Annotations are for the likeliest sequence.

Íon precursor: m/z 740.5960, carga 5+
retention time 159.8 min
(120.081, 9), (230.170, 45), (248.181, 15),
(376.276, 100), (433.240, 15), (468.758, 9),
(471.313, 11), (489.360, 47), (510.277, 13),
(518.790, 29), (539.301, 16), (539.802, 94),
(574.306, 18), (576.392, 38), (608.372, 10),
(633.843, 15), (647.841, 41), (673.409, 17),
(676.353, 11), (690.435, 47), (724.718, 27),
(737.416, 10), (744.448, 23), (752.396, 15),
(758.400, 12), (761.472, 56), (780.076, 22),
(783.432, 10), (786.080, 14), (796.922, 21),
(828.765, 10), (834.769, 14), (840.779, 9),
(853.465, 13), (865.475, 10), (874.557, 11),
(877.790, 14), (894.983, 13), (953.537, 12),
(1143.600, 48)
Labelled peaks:
y1 +K[+229.1629]: 376.276
y2 +L: 489.360
y3 +S: 576.392
y4 +N: 690.435
y5 +A: 761.472
y6 +I: 874.557
b2 +[+229.1629]-QL: 471.313
b3 +H: 608.372
b4 +E: 737.416
b5 +Q: 865.475
b5 2+: 433.240
b6 2+ +A: 468.758
y4-NH3: 673.409
y5-NH3: 744.448
F immonium: 120.081
tag ion: 230.170
Interpretation: [+229.1629]-QLHEQAM[+15.9949]QFGQLLTHLDTTQQMIANSLK[+229.1629] - 60%; else [+229.1629]-QLHEQAMQFGQLLTHLDTTQQM[+15.9949]IANSLK[+229.1629] - 30%
Localization is not certain.
Organism: Homo sapiens
Precursor neutral mass: 3697.944 Da

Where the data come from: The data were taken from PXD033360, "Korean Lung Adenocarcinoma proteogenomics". Sample origin: Homo sapiens. Cryo-pulverized tissue lysed in 8 M urea, reduced, alkylated, LysC/trypsin digested, TMT 10-plex labelled, high-pH reversed-phase fractionated (24 fractions), nanoLC C18 50 cm, 180 min gradient, Q Exactive DDA HCD. Experimental condition: material: lung tissue; clinical group: never-smoker lung adenocarcinoma without EGFR or ALK alteration; extract: tryptic peptides, high-pH reversed-phase fraction, global proteome; fraction: 19. Protease used: trypsin. Spectra from Q Exactive, fragmentation method HCD.